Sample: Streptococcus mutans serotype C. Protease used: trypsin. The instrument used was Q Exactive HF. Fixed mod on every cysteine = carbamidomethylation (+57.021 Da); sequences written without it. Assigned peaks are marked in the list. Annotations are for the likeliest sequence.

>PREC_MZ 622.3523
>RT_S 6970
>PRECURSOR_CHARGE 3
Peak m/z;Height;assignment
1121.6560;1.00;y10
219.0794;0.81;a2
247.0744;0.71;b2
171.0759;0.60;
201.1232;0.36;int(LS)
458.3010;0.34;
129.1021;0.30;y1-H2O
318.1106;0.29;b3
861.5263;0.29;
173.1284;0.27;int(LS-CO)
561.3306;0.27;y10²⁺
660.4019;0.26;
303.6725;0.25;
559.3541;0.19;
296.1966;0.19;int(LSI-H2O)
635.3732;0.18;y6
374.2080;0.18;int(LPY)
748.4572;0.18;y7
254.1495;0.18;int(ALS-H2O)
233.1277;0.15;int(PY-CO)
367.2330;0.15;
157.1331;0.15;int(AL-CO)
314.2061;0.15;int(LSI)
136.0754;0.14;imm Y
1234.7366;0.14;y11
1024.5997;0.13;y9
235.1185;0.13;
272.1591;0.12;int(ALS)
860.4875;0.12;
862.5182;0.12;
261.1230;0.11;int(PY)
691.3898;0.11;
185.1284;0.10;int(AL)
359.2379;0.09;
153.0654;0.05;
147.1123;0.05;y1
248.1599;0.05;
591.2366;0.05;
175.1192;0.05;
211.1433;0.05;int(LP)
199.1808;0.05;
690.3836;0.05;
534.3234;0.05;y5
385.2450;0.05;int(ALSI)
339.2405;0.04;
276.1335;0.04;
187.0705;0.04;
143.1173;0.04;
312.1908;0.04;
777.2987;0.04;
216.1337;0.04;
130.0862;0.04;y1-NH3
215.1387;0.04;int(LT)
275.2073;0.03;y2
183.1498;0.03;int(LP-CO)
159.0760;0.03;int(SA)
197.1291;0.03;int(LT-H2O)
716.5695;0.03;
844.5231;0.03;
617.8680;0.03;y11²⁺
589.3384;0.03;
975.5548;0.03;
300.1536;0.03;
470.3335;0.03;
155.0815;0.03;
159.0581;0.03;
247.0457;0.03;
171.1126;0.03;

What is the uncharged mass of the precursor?
1864.035 Da, i.e. (m/z − 1.00728) × 3.

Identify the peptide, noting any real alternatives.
{"DMALSILPYLLTTSAKK": "99%"}
Likely interfering peptide: DAFQEADIIGITMPITK (3+), giving b2 187.0705, y2 248.1599, y5 589.3384, b5 591.2366, y6 690.3836, b7 777.2987, y8 860.4875